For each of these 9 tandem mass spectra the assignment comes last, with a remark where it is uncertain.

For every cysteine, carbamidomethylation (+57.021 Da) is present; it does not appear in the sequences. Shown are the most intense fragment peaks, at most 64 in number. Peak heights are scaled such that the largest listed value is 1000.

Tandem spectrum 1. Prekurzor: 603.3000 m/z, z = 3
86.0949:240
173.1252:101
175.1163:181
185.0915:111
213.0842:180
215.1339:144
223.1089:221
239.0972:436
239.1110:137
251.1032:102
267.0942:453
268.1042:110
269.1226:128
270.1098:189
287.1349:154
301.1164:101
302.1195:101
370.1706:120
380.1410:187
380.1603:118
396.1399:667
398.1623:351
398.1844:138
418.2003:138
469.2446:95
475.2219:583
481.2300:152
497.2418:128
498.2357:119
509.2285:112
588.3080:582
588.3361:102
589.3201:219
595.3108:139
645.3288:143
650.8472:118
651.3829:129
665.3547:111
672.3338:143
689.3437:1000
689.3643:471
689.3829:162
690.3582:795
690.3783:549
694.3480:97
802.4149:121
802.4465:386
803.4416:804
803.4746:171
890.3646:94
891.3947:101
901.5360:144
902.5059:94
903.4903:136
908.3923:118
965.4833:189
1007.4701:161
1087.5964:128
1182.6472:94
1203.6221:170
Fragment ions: none
Rank 1: unassigned
Observed mass: 1806.878 Da

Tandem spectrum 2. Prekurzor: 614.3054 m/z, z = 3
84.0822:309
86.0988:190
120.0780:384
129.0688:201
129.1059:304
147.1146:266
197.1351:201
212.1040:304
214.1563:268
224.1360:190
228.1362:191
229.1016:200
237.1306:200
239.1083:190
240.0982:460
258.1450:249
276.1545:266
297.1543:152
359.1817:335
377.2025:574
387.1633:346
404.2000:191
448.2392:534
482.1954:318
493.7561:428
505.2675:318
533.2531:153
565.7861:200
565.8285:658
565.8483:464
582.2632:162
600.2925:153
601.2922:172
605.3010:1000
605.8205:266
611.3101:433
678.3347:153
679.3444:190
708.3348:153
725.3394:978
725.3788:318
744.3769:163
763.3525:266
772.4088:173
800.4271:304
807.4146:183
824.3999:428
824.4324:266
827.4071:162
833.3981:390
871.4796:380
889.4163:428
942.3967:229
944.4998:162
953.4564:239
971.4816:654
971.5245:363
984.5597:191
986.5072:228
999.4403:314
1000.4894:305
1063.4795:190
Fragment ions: none
Rank 1: not identified
Observed mass: 1839.894 Da

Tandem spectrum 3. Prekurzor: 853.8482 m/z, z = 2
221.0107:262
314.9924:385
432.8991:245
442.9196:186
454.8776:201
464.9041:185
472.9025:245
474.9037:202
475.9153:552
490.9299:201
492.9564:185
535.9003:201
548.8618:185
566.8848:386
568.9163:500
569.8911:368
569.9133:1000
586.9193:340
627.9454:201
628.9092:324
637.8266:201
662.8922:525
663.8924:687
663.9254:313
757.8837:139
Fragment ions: none
Rank 1: no reliable match
Observed mass: 1705.682 Da

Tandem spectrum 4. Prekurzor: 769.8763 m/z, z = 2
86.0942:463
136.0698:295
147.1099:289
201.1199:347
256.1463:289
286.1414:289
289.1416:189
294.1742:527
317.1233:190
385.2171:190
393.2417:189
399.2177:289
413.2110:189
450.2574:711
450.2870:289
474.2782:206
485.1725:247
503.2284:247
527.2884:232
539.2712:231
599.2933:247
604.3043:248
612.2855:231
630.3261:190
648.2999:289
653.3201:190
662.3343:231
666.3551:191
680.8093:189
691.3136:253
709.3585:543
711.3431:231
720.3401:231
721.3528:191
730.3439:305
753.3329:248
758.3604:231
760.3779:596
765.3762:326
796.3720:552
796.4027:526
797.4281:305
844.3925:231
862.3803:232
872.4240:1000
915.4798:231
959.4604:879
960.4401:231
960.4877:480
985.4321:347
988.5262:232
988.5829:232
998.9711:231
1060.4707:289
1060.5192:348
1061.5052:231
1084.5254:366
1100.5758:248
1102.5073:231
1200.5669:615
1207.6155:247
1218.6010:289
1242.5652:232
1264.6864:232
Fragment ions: none
Rank 1: not identified
Observed mass: 1537.738 Da

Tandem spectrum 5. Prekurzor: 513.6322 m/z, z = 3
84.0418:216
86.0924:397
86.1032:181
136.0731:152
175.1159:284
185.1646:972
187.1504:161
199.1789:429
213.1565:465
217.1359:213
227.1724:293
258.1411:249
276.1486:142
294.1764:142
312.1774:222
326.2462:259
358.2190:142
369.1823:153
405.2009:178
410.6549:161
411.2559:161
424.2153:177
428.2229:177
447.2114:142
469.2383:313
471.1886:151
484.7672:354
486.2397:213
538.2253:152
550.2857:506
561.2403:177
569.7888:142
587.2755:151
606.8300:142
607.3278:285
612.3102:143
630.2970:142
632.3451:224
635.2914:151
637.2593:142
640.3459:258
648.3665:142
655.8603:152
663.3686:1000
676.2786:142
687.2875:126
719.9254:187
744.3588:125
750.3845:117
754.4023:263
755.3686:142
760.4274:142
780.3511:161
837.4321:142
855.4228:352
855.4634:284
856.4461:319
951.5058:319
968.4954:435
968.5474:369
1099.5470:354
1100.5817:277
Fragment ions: none
Rank 1: no confident match
Observed mass: 1537.875 Da

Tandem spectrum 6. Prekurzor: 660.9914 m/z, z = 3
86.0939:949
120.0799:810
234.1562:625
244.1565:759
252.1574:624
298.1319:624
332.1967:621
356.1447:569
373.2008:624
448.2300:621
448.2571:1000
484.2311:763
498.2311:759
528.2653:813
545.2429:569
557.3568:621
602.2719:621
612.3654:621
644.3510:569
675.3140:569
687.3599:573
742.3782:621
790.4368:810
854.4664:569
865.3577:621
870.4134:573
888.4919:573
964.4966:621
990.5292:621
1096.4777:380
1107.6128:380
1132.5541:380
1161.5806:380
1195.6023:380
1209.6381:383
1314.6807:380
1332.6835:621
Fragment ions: none
Rank 1: none found
Observed mass: 1979.952 Da

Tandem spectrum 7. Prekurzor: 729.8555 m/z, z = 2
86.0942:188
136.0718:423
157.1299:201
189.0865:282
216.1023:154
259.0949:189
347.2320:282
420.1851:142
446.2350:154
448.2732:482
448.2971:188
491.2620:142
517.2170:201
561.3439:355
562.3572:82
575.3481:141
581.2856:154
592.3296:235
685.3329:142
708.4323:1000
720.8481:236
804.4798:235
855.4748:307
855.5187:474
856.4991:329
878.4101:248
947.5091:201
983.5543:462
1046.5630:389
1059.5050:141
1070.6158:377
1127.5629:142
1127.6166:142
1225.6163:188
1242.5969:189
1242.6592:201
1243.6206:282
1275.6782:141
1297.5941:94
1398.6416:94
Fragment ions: none
Rank 1: not identified
Observed mass: 1457.696 Da

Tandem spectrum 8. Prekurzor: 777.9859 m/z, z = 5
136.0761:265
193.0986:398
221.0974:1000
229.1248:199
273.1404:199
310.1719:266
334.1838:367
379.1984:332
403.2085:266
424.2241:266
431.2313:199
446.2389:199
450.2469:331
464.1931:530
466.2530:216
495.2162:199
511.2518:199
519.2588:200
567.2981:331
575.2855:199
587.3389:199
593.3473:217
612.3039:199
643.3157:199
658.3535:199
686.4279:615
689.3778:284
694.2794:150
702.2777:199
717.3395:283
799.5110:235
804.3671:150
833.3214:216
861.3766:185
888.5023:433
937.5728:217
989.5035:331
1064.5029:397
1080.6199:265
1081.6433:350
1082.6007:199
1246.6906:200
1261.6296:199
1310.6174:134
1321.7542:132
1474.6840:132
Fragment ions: none
Rank 1: unknown
Observed mass: 3884.893 Da

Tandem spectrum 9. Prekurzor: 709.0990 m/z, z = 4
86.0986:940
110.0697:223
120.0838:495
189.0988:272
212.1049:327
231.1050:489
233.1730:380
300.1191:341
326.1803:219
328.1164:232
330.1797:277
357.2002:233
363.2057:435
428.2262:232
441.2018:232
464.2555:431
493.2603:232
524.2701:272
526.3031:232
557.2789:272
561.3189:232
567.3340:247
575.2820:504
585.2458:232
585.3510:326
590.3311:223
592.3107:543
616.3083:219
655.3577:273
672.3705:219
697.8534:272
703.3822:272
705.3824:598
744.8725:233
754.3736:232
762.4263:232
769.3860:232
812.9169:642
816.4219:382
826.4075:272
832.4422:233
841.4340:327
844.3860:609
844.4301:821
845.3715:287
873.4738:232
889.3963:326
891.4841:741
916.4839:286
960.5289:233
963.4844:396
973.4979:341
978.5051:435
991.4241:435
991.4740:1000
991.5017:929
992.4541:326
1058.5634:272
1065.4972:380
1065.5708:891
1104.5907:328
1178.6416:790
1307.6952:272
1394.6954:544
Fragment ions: none
Rank 1: no reliable match
Observed mass: 2832.367 Da

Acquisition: Source organism: Homo sapiens. Deep single-shot proteome profiling of a human induced pluripotent stem cell line using a two-meter monolithic silica C18 capillary column without prefractionation. There are no experimental groups; runs appear to be repeated analyses of three samples. Proteins were subjected to digestion with trypsin. Spectra from TripleTOF 5600.